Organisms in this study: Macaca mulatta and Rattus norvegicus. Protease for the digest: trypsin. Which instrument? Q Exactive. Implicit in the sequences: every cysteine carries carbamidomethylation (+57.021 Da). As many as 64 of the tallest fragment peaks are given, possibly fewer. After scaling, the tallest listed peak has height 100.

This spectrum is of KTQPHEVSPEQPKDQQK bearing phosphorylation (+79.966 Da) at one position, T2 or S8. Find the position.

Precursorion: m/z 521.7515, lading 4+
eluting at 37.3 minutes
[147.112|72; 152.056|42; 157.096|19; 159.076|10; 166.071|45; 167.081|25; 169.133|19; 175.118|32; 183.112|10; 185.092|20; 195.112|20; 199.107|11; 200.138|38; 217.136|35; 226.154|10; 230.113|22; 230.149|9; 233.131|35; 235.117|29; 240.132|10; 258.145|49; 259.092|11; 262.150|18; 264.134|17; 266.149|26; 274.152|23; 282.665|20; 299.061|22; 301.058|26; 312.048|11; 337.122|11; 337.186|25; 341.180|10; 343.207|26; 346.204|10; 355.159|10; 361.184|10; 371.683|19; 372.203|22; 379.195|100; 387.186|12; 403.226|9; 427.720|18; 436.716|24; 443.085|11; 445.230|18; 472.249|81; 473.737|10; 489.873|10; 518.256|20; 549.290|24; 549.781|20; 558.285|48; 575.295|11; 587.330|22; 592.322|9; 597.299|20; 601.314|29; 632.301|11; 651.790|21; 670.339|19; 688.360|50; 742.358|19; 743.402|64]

The modification sits at S8, so the peptide is KTQPHEVS[+79.9663]PEQPKDQQK. The modification must be on S8, not on T2, to fit b2 at 230.149, b7+++ at 274.152 and b6++ at 361.184.

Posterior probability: 99%
Explained peaks: y1 = 147.112, y3 = 403.226, y4 = 518.256, y6 = 743.402, y6++ = 372.203, y9++ = 549.290, b2 = 230.149, b5 = 592.322, b6++ = 361.184, b7+++ = 274.152, y2-NH3 = 258.145, y7-NH3++ = 427.720, b3-NH3 = 341.180, b5-NH3 = 575.295, b8-H3PO4++ = 445.230, b10-H3PO4++ = 558.285, internal PEQ = 355.159, internal PKDQQ = 597.299